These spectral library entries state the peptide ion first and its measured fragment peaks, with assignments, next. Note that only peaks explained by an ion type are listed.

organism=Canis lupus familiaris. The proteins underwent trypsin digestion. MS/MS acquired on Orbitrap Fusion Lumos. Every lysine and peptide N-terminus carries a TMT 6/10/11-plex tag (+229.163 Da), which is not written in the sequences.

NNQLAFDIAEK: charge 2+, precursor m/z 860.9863
mz=230.1702; int=1000; label=tag ion
mz=344.2127; int=102; label=b1
mz=376.2760; int=594; label=y1
mz=458.2564; int=178; label=b2
mz=505.3195; int=135; label=y2
mz=558.3212; int=87; label=a3
mz=576.3561; int=212; label=y3
mz=586.3160; int=385; label=b3
mz=671.4047; int=117; label=a4
mz=689.4411; int=251; label=y4
mz=699.3995; int=268; label=b4
mz=770.4373; int=179; label=b5
mz=804.4688; int=131; label=y5
mz=852.4735; int=263; label=parent-NH3^2
mz=917.5080; int=109; label=b6
mz=951.5367; int=169; label=y6
mz=1015.5116; int=84; label=b7-NH3
mz=1022.5750; int=182; label=y7
mz=1032.5355; int=440; label=b7
mz=1135.6571; int=89; label=y8
mz=1145.6145; int=92; label=b8
mz=1216.6561; int=56; label=b9
mz=1345.7042; int=79; label=b10
mz=1377.7673; int=47; label=y10
Confidence: confident

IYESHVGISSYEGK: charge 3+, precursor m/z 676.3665
mz=110.0711; int=510; label=Imm-H
mz=136.0755; int=86; label=Imm-Y
mz=143.1179; int=23; label=internal GI-CO
mz=171.1127; int=17; label=internal GI
mz=197.1032; int=36; label=internal SH-CO
mz=201.1237; int=20; label=internal IS
mz=225.0980; int=28; label=internal SH
mz=230.1702; int=476; label=tag ion
mz=293.1127; int=27; label=internal YE
mz=315.2590; int=48; label=a1
mz=343.2546; int=147; label=b1
mz=376.2759; int=187; label=y1
mz=433.2974; int=444; label=y2
mz=499.2664; int=24; label=b7-H2O^2
mz=506.3191; int=112; label=b2
mz=544.3307; int=55; label=y3-H2O
mz=562.3396; int=250; label=y3
mz=607.3655; int=77; label=a3
mz=635.3607; int=428; label=b3
mz=694.3976; int=88; label=a4
mz=704.3828; int=195; label=b4-H2O
mz=722.3931; int=1000; label=b4
mz=725.4044; int=185; label=y4
mz=812.4362; int=188; label=y5
mz=831.4576; int=653; label=a5
mz=841.4410; int=266; label=b5-H2O
mz=859.4515; int=761; label=b5
mz=881.4542; int=36; label=y6-H2O
mz=899.4684; int=414; label=y6
mz=958.5195; int=106; label=b6
mz=1012.5506; int=54; label=y7
mz=1015.5432; int=320; label=b7
mz=1051.5648; int=38; label=y8-H2O
mz=1069.5726; int=201; label=y8
mz=1100.6323; int=34; label=a8
mz=1128.6241; int=40; label=b8
mz=1168.6395; int=32; label=y9
mz=1197.6471; int=45; label=b9-H2O
Confidence: confident

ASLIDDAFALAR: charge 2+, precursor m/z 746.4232
mz=120.0813; int=533; label=Imm-F
mz=157.1078; int=137; label=y1-H2O
mz=175.1185; int=941; label=y1
mz=229.1294; int=156; label=y2-NH3
mz=230.1698; int=742; label=tag ion
mz=273.2119; int=327; label=a1
mz=301.2070; int=548; label=b1
mz=342.2139; int=164; label=y3-NH3
mz=388.2398; int=446; label=b2
mz=473.3273; int=222; label=a3
mz=501.3235; int=472; label=b3
mz=614.4101; int=147; label=b4
mz=648.3830; int=1000; label=y6
mz=729.4349; int=435; label=b5
mz=763.4089; int=534; label=y7
mz=844.4609; int=771; label=b6
mz=915.5016; int=491; label=b7
mz=991.5181; int=231; label=y9
mz=1105.6134; int=183; label=a9
mz=1133.6079; int=244; label=b9
Confidence: confident

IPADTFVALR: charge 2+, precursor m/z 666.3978
mz=120.0808; int=56; label=Imm-F
mz=158.0922; int=28; label=y1-NH3
mz=175.1185; int=187; label=y1
mz=230.1703; int=826; label=tag ion
mz=271.1768; int=31; label=y2-NH3
mz=284.1241; int=82; label=internal PAD
mz=288.2029; int=16; label=y2
mz=315.2595; int=407; label=a1
mz=342.2136; int=31; label=y3-NH3
mz=343.2545; int=378; label=b1
mz=359.2402; int=27; label=y3
mz=364.1511; int=16; label=internal DTF
mz=385.1716; int=37; label=internal PADT
mz=495.2739; int=25; label=y9^2
mz=532.2405; int=57; label=internal PADTF
mz=605.3806; int=51; label=y5
mz=626.3715; int=119; label=b4
mz=631.3073; int=35; label=internal PADTFV
mz=657.3909; int=24; label=parent-H2O^2
mz=688.4161; int=18; label=y6-H2O
mz=706.4257; int=349; label=y6
mz=709.4084; int=38; label=b5-H2O
mz=727.4203; int=93; label=b5
mz=821.4537; int=57; label=y7
mz=874.4897; int=135; label=b6
mz=892.4908; int=52; label=y8
mz=971.5344; int=33; label=y9-H2O
mz=973.5561; int=56; label=b7
mz=989.5435; int=1000; label=y9
mz=1044.5922; int=38; label=b8
Confidence: confident